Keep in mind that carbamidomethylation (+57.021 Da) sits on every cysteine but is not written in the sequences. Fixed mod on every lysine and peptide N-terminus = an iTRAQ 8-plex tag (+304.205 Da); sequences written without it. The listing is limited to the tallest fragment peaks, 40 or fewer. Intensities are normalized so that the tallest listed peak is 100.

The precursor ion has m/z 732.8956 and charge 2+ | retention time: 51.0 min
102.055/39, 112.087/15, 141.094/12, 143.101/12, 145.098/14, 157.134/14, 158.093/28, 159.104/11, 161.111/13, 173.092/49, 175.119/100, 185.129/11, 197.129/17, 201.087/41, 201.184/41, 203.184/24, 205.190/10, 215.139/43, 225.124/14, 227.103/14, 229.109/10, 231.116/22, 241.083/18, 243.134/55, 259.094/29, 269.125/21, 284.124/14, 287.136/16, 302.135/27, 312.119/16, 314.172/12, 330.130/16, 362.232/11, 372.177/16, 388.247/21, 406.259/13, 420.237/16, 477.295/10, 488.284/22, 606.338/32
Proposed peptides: {"TAELEEALER": 0.99}
Modified residues: only the fixed ones; Molecular formula: C55[13C]7H105N16[15N]O23; Monoisotopic mass: 1463.7774 Da; Error: -0.5 ppm; Explained intensity: 36%; Backbone bonds with an ion: 5 of 9; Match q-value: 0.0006; Residues whose order the peaks leave open: L4-E6, A7-E9
Fragment ions:
* 175.119 = y1
* 102.055 = immonium E
* 606.338 = b3
* 158.093 = y1-NH3
* 488.284 = y4
* 372.177 = int. ELE
* 312.119 = int. EEA-H2O
* 287.136 = y2-NH3
* 330.130 = int. EEA
* 112.087 = immonium R-NH3
* 406.259 = b1
* 314.172 = int. AEL
* 477.295 = b2

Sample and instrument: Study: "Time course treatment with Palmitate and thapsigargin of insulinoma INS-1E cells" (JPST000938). Source organism: Rattus rattus. Sample conditions: material: INS-1E insulinoma cells; strain: INS-1E. For digestion, trypsin was used. Instrument = LTQ Orbitrap Velos; fragmentation = HCD.